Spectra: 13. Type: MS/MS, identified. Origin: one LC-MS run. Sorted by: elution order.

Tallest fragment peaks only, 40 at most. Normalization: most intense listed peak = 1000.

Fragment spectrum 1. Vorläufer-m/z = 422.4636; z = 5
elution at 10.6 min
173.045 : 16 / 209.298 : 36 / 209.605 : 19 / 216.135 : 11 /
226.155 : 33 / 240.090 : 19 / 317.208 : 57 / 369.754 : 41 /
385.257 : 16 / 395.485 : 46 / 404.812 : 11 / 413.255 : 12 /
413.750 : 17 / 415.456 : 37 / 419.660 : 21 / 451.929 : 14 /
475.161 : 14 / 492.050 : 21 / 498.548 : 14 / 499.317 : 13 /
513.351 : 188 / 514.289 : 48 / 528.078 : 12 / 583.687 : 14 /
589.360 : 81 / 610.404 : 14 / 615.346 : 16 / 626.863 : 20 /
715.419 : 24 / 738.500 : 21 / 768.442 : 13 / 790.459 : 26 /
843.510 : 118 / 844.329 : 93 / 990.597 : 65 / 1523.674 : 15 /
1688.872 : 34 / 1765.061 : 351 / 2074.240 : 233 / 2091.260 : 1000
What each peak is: {"y14": 1765.061, "y4": 513.351, "y16++": 990.597, "y6++": 369.754, "y6": 738.500, "int PERKEK": 768.442, "y8++": 499.317, "b2": 216.135}
Rank 1: KSKPERKEKKMPKPRLK 90%

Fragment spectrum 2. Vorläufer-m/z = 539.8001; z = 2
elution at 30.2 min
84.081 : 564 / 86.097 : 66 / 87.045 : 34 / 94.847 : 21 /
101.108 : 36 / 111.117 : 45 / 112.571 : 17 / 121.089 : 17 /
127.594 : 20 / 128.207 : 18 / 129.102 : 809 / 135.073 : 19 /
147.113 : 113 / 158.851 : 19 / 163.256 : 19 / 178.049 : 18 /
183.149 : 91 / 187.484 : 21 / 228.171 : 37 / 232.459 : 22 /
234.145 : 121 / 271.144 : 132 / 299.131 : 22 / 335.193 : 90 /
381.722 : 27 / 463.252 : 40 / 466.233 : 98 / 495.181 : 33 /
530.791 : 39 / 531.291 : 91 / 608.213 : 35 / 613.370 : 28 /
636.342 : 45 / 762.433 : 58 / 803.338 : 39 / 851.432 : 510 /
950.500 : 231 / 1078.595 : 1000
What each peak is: {"precursor": 1078.595, "y1-H2O": 129.102, "imm K-NH3": 84.081, "y8": 851.432, "y9": 950.500, "y2": 234.145, "y1": 147.113, "y4": 466.233, "precursor-NH3++": 531.291, "y3": 335.193, "imm L/I": 86.097, "y6": 636.342, "precursor-H2O++": 530.791, "b2": 228.171, "a1": 101.108, "b6": 613.370}
Rank 1: KVNTGLMTSK 99%

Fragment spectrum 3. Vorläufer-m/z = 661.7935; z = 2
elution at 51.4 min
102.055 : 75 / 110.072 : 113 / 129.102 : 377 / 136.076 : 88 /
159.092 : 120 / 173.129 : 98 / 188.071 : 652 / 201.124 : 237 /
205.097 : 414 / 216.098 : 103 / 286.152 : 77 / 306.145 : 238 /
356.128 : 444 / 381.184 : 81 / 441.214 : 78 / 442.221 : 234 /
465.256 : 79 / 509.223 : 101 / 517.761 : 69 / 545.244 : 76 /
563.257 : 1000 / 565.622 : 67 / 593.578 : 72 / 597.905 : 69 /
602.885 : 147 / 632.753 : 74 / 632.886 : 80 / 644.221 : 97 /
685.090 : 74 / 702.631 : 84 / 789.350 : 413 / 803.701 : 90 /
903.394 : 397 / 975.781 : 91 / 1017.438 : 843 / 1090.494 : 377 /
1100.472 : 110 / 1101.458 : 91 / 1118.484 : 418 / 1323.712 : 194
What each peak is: {"b4": 563.257, "b8": 1017.438, "b9": 1118.484, "y1": 205.097, "b6": 789.350, "b7": 903.394, "a9": 1090.494, "y2": 306.145, "imm W": 159.092, "b9-H2O": 1100.472, "int NT": 216.098, "b8++": 509.223, "b9-NH3": 1101.458, "imm Y": 136.076, "b2": 286.152, "b4-H2O": 545.244, "a1": 102.055}
Rank 1: ERYNPENNTW 99%

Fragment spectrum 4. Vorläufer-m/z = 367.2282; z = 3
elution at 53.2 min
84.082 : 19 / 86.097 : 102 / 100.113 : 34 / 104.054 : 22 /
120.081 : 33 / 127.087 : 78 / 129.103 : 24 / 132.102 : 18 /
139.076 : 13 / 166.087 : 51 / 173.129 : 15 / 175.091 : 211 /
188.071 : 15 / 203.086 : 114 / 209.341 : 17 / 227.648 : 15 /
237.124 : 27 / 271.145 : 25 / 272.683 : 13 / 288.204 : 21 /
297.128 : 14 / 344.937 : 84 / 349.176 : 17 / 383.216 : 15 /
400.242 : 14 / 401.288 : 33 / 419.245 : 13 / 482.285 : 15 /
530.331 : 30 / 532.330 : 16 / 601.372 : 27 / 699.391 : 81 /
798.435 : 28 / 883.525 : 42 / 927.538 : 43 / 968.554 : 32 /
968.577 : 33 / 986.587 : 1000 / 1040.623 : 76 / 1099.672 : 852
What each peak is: {"precursor": 1099.672, "imm L/I": 86.097, "b6": 699.391, "b8": 968.577, "y3": 401.288, "y4": 530.331, "y5": 601.372, "y2": 288.204, "y1": 132.102, "b4-NH3": 482.285, "b3-NH3": 383.216, "b3": 400.242}
Rank 1: RRSVAELRL 90%

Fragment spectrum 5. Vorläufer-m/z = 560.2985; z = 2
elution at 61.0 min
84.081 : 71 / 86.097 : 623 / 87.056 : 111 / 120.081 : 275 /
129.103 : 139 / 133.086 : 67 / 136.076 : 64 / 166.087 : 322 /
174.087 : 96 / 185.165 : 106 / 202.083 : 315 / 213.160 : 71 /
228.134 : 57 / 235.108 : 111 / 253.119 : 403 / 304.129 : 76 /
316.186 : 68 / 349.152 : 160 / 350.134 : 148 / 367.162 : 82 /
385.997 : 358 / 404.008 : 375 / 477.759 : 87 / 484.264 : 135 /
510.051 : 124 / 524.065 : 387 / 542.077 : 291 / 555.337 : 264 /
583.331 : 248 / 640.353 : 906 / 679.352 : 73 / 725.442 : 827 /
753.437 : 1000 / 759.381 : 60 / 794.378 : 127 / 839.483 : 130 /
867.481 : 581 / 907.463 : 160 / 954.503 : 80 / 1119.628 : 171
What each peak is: {"b8": 753.437, "b7": 640.353, "a8": 725.442, "imm L/I": 86.097, "b9": 867.481, "y2": 253.119, "y1": 166.087, "int NS": 202.083, "imm F": 120.081, "a6": 555.337, "b6": 583.331, "y3-H2O": 349.152, "y3-NH3": 350.134, "b5": 484.264, "a9": 839.483, "y2-H2O": 235.108, "imm N": 87.056, "int NS-CO": 174.087, "b10++": 477.759, "y3": 367.162, "b10": 954.503, "int IN": 228.134}
Rank 1: VRGGNVGINSF 99%

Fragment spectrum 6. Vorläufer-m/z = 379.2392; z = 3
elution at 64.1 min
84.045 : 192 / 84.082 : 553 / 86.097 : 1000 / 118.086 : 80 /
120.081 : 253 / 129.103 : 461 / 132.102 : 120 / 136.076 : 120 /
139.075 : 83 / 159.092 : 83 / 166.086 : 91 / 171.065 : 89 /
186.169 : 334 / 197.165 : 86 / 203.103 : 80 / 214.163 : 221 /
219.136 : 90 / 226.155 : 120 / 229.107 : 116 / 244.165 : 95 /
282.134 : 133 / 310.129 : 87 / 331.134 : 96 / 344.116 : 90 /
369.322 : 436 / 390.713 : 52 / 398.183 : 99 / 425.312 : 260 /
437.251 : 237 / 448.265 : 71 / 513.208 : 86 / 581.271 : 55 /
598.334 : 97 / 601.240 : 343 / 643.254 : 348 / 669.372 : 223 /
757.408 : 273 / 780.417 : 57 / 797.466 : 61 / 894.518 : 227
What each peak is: {"imm L/I": 86.097, "imm K-NH3": 84.082, "imm F": 120.081, "y7": 894.518, "y5": 669.372, "imm Y": 136.076, "y4": 598.334, "y1": 166.086, "y6": 797.466}
Rank 1: KIPKAYIRF 99%

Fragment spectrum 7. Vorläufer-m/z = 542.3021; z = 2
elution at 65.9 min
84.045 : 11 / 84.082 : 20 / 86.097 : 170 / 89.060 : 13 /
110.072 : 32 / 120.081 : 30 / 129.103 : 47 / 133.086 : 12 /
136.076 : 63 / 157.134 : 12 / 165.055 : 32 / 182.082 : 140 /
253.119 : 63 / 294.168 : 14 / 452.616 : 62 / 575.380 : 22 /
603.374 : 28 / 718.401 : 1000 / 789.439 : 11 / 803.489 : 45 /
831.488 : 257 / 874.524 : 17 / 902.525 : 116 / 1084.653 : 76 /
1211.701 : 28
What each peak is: {"b6": 718.401, "b7": 831.488, "imm L/I": 86.097, "y1": 182.082, "b8": 902.525, "imm Y": 136.076, "y2": 253.119, "a7": 803.489, "imm H": 110.072, "b5": 603.374, "a5": 575.380, "a8": 874.524, "b2": 294.168}
Rank 1: HRLPVDIAY 98%

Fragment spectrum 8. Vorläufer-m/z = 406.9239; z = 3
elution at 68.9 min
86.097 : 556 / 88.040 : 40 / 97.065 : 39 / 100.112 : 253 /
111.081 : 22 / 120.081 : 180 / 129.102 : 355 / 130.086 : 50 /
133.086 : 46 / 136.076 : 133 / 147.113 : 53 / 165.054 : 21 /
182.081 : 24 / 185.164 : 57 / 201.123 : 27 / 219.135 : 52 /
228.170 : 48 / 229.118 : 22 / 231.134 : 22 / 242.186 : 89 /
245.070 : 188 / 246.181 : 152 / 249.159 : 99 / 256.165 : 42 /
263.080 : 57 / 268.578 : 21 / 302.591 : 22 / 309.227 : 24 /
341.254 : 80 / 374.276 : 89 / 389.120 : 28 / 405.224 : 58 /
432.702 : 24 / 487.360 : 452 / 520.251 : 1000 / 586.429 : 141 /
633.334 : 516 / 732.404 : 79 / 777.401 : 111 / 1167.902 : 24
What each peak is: {"b4": 520.251, "imm L/I": 86.097, "b5": 633.334, "y4": 487.360, "y1-H2O": 129.102, "imm F": 120.081, "y2": 246.181, "y5": 586.429, "int LK": 242.186, "y3": 374.276, "int VLK": 341.254, "b6": 732.404, "b3": 405.224, "y1": 147.113, "y1-NH3": 130.086, "y2-H2O": 228.170, "imm D": 88.040, "int DL-CO": 201.123, "int DL": 229.118}
Rank 1: RTFDLVLKVK 99%

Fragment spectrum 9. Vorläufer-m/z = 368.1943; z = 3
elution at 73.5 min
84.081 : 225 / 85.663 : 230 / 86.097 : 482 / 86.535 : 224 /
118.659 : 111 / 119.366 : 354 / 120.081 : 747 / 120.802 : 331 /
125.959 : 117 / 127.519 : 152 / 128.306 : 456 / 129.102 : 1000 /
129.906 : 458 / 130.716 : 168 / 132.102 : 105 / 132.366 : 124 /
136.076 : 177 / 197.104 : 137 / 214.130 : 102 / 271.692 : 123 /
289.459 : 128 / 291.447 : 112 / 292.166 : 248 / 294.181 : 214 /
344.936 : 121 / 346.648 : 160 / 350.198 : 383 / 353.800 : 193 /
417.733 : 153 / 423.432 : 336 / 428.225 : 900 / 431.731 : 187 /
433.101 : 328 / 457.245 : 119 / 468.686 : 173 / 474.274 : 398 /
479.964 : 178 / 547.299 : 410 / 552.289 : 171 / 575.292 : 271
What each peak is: {"b4": 428.225, "imm F": 120.081, "a5": 547.299, "b5": 575.292, "imm K-NH3": 84.081, "y2": 294.181, "imm Y": 136.076, "b2-NH3": 197.104, "y3": 457.245, "b2": 214.130}
Rank 1: GRVDFAYKF 99%

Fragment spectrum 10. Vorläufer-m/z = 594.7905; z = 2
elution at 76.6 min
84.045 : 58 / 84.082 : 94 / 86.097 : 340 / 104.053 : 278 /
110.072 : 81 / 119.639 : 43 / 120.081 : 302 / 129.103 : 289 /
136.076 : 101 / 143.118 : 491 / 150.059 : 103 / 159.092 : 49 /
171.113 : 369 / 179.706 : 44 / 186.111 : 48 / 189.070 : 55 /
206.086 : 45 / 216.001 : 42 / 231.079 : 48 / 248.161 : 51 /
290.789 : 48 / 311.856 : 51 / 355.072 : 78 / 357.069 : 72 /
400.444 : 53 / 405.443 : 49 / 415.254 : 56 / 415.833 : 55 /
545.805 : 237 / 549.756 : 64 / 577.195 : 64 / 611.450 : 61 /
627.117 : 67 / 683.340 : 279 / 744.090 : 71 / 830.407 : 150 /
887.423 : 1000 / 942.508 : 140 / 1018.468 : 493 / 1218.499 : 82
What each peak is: {"y9": 887.423, "y10": 1018.468, "a2": 143.118, "b2": 171.113, "imm F": 120.081, "y1-H2O": 129.103, "y7": 683.340, "imm M": 104.053, "y8": 830.407, "imm K-NH3": 84.082, "int MG": 189.070, "y2": 248.161}
Rank 1: AVMGFSGFGSTK 90%

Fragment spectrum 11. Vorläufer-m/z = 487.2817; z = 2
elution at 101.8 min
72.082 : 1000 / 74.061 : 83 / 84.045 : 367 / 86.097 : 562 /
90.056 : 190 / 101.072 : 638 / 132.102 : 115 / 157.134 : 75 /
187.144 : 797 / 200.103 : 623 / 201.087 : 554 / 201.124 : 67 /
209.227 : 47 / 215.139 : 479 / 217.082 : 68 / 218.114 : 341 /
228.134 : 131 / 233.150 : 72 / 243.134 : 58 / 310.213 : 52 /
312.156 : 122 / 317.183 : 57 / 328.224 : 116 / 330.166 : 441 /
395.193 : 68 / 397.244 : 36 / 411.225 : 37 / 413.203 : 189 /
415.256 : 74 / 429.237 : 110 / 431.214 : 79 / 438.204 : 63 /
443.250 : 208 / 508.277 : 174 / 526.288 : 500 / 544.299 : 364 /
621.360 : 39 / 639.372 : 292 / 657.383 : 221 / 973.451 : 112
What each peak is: {"imm V": 72.082, "a2": 187.144, "imm Q": 101.072, "y2-H2O": 200.103, "imm L/I": 86.097, "y2-NH3": 201.087, "b5-H2O": 526.288, "b2": 215.139, "int ISE": 330.166, "imm E-H2O": 84.045, "b5": 544.299, "y2": 218.114, "b6-H2O": 639.372, "b6": 657.383, "int LISE": 443.250, "y1": 90.056, "int VQ": 228.134, "int ISE-H2O": 312.156, "b3": 328.224, "int SELV": 429.237, "a1": 74.061, "b4": 415.256, "int SE": 217.082, "int IS": 201.124, "int EL": 243.134, "y3": 317.183, "b3-H2O": 310.213, "b4-H2O": 397.244}
Rank 1: TLISELVQA 99%

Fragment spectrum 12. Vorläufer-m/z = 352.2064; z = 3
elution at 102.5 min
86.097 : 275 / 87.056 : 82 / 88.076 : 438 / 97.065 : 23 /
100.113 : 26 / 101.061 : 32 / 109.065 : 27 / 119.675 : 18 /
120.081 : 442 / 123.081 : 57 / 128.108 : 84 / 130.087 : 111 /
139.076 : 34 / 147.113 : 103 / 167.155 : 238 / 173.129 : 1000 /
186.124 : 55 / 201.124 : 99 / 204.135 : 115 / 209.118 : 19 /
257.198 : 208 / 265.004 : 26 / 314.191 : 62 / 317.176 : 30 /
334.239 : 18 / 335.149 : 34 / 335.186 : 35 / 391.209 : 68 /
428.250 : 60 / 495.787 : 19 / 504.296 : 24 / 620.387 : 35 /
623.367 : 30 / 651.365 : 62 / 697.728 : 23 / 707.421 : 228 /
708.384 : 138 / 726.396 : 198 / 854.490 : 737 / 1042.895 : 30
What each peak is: {"a2": 173.129, "y7": 854.490, "imm F": 120.081, "imm L/I": 86.097, "y6": 707.421, "y2": 204.135, "y1-NH3": 130.087, "y1": 147.113, "b2": 201.124, "int FSR": 391.209, "y2-H2O": 186.124, "y5": 620.387, "int LFSR": 504.296}
Rank 1: SLFSRLFGK 99%

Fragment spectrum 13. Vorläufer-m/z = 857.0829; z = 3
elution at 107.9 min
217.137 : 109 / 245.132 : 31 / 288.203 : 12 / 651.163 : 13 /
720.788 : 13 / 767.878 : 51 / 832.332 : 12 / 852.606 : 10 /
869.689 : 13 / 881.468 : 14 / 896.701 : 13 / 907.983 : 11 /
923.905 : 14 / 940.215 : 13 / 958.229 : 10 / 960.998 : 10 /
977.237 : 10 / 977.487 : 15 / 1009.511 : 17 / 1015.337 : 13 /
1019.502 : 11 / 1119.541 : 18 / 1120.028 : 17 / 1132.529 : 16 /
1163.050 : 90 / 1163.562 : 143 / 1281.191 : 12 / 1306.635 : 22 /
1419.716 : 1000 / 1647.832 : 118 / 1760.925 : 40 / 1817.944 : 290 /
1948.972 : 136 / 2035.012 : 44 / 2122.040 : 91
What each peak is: {"y12": 1419.716, "y16": 1817.944, "y17": 1948.972, "y14": 1647.832, "a2": 217.137, "y21++": 1163.050, "y13++": 767.878, "y15": 1760.925, "b2": 245.132, "y20++": 1119.541, "y18-H2O++": 1009.511, "b21-H2O++": 1132.529, "y2": 288.203}
Rank 1: MLSDSSMGLLDPSVEETFRADRL 90%

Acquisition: The sample originates from Homo sapiens. Conditions of this sample: material: ovarian tumor tissue; clinical group: high-grade serous ovarian carcinoma; extract: MHC class I immunoprecipitated peptides (W6/32). No enzymatic digestion preceded the measurement of these peptides. Instrument: Q Exactive HF.